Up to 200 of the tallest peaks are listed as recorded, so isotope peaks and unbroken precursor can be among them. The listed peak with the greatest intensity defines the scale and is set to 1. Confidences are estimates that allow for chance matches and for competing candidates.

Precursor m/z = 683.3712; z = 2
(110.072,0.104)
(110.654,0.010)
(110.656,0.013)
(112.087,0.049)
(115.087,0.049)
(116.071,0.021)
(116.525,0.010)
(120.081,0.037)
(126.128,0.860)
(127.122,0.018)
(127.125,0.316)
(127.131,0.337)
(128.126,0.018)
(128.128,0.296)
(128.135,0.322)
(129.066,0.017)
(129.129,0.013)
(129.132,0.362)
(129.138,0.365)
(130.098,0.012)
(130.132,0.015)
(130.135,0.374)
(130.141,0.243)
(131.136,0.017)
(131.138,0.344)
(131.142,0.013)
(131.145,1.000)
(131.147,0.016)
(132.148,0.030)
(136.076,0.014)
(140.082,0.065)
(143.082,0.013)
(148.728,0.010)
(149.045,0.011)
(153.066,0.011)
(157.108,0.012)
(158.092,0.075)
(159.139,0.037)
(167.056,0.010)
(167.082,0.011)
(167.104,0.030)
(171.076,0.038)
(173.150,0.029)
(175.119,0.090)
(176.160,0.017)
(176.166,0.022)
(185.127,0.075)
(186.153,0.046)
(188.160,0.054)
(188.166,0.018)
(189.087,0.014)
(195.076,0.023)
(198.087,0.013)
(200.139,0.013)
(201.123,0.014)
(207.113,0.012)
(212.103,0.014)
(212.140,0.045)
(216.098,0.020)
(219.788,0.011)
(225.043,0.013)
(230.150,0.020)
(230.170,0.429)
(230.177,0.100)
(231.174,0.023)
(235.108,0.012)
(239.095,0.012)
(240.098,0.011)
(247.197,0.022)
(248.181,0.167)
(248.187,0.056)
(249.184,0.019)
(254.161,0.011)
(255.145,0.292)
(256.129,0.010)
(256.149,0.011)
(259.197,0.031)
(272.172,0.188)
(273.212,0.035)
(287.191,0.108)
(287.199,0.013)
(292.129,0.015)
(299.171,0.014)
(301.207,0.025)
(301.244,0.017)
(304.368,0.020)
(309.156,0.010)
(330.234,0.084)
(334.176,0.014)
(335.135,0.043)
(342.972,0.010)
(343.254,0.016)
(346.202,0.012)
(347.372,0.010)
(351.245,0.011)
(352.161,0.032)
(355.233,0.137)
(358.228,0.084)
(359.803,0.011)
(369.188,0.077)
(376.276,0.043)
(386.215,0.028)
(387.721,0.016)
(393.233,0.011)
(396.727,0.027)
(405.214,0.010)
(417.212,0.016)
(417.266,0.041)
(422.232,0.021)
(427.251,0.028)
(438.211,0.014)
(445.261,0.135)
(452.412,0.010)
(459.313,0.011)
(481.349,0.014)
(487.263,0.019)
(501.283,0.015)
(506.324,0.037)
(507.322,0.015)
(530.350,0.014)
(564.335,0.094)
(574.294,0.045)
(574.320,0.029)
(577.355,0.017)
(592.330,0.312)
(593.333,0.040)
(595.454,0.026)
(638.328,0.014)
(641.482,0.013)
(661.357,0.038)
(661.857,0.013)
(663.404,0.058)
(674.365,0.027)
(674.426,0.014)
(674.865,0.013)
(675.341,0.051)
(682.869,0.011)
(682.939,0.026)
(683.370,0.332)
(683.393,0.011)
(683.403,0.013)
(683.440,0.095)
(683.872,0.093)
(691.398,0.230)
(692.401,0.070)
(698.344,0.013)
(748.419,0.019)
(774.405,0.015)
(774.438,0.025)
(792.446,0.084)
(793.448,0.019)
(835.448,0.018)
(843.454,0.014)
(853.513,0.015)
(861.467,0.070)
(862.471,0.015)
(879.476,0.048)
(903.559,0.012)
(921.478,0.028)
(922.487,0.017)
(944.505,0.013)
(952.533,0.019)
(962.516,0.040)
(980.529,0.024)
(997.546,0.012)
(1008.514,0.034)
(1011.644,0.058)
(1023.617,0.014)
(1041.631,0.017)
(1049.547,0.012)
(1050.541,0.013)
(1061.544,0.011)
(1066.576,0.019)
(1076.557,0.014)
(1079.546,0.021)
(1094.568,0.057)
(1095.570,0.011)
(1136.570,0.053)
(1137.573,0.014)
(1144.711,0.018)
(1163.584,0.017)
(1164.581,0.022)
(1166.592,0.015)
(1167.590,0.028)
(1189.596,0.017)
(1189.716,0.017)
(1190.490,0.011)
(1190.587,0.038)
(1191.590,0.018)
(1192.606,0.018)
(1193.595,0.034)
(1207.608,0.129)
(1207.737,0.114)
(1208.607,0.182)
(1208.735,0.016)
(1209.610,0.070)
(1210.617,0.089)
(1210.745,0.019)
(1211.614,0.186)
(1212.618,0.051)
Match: [+229.1629]-GASFVTSTNPR
Match probability: 99%
Modifications: a TMT 6/10/11-plex tag on the N-terminus
Elemental formula: C56[13C]4H97N16[15N]O19
Mass error: +2.0 ppm
Intensity explained: 70%
Measured neutral mass: 1364.728 Da
Order taken from the database: none
Identified fragments: 112.087 -> imm(R-NH3), 120.081 -> imm(F), 126.128 -> tag reporter, 127.122 -> tag reporter, 127.125 -> tag reporter, 127.131 -> tag reporter, 128.126 -> tag reporter, 128.128 -> tag reporter, 128.135 -> tag reporter, 129.129 -> tag reporter, 129.132 -> tag reporter, 129.138 -> tag reporter, 130.132 -> tag reporter, 130.135 -> tag reporter, 130.141 -> tag reporter, 131.136 -> tag reporter, 131.138 -> tag reporter, 131.142 -> tag reporter, 131.145 -> tag reporter, 131.147 -> tag reporter, 132.148 -> tag reporter 13C, 157.108 -> y1-H2O, 158.092 -> y1-NH3, 171.076 -> TS-H2O internal, 175.119 -> y1, 189.087 -> TS internal, 198.087 -> TN-H2O internal, 201.123 -> VT internal, 207.113 -> SF-CO internal, 212.103 -> NP internal, 216.098 -> TN internal, 230.170 -> tag ion, 231.174 -> tag ion 13C, 235.108 -> SF internal, 254.161 -> y2-H2O, 255.145 -> y2-NH3, 256.149 -> y2-NH3 13C, 259.197 -> a1, 272.172 -> y2, 287.191 -> b1, 330.234 -> a2, 334.176 -> SFV internal, 358.228 -> b2, 369.188 -> y3-NH3, 386.215 -> y3, 405.214 -> ASFV internal, 417.266 -> a3, 427.251 -> b3-H2O, 445.261 -> b3, 487.263 -> y4, 564.335 -> a4, 574.294 -> y5, 574.320 -> b4-H2O, 592.330 -> b4, 593.333 -> b4 13C, 663.404 -> a5, 674.365 -> p-H2O++, 674.865 -> p-H2O++ 13C, 675.341 -> y6, 683.370 -> p++, 691.398 -> b5, 692.401 -> b5 13C, 774.405 -> y7, 774.438 -> b6-H2O, 792.446 -> b6, 793.448 -> b6 13C, 861.467 -> b7-H2O, 862.471 -> b7-H2O 13C, 879.476 -> b7, 921.478 -> y8, 922.487 -> y8 13C, 952.533 -> a8, 962.516 -> b8-H2O, 980.529 -> b8, 1008.514 -> y9, 1061.544 -> y10-H2O, 1066.576 -> a9, 1076.557 -> b9-H2O, 1079.546 -> y10, 1094.568 -> b9, 1095.570 -> b9 13C

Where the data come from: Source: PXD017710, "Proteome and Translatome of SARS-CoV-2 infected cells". Sample species: Homo sapiens. Experimental condition: run type: fraction series; material: cells; fraction: 6. The sample was digested using trypsin. Instrument: Q Exactive HF, HCD.